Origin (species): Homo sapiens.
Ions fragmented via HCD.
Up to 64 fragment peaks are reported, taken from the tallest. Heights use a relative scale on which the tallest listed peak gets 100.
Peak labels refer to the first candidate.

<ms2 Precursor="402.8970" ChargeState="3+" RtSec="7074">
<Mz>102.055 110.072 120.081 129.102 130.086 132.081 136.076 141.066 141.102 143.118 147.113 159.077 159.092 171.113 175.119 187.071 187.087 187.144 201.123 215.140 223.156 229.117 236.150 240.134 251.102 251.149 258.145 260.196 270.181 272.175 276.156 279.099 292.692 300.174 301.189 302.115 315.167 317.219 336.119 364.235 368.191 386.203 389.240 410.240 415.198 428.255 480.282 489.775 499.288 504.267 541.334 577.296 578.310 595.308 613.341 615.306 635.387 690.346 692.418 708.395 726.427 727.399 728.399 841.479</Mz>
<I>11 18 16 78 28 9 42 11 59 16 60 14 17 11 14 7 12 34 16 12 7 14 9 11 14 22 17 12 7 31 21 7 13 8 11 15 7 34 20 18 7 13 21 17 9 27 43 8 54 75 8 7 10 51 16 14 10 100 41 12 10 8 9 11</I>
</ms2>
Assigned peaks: 147.113 [y1], 260.196 [y2], 317.219 [y3], 480.282 [y4], 595.308 [y5], 708.395 [y6], 187.071 [b2], 315.167 [b3], 428.255 [b4], 499.288 [b5], 727.399 [b7], 129.102 [y1-H2O], 130.086 [y1-NH3], 577.296 [y5-H2O], 410.240 [b4-H2O], 159.077 [a2], 336.119 [DYG internal], 102.055 [immonium E], 136.076 [immonium Y]
Peptide candidates:
#1 GEKLAIDYGIK, probability 0.50
#2 GEKLALDYGIK, probability 0.50
The I/L forms fit the peaks equally well.
Observed mass: 1205.669 Da